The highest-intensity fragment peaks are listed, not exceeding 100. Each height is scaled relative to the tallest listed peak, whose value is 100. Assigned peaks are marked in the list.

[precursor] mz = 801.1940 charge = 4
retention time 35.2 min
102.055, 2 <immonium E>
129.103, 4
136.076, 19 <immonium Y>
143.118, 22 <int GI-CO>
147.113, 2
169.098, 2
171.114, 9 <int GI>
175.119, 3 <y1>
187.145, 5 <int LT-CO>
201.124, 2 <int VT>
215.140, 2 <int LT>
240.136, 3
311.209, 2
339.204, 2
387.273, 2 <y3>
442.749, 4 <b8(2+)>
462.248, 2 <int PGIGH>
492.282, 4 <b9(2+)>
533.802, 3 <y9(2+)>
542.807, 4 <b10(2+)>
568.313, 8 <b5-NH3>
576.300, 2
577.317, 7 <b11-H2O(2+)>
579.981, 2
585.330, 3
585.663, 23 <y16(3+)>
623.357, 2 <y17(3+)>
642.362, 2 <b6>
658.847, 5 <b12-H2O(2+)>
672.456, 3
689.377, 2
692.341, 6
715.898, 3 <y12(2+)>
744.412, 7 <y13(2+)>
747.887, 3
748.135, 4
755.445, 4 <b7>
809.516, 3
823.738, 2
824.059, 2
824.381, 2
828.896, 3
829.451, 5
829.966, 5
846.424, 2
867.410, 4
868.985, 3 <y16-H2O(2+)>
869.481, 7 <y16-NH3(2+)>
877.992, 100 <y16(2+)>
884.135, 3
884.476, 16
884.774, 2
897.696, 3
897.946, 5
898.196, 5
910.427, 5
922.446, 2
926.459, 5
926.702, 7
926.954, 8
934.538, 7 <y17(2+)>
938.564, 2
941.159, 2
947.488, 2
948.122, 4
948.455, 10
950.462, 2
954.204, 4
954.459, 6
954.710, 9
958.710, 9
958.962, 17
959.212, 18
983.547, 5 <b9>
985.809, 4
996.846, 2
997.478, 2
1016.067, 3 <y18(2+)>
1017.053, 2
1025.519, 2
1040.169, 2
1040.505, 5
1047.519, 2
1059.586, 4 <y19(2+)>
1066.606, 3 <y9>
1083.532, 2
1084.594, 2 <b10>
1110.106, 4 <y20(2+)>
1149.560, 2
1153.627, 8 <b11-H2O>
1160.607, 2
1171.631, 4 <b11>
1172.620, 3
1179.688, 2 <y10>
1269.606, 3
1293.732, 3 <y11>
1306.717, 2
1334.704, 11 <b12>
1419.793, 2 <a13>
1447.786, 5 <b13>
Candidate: VRLTN[+0.9840]GIEVTSYIPGIGHNLQEHSVVLVR
Certainty: 0.85
Modified residues: deamidation on N5 | Mass error: +5.1 ppm | Bonds covered: 15 of 28

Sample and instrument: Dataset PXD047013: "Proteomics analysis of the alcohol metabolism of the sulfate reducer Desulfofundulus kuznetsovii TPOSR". The material is from Desulfofundulus sp. TPOSR. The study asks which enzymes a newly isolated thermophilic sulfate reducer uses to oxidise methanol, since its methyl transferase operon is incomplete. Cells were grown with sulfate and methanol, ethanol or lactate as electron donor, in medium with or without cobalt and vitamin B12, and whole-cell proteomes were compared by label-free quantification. Experimental condition: strain: TPOSR (DSM 110707); genome: GCF_011393055.1; material: cells; treatment: lactate (20 mM) as electron donor; time: mid-exponential phase. Protease: trypsin. Peptides were fragmented with HCD and the spectra were recorded on Orbitrap Exploris 480.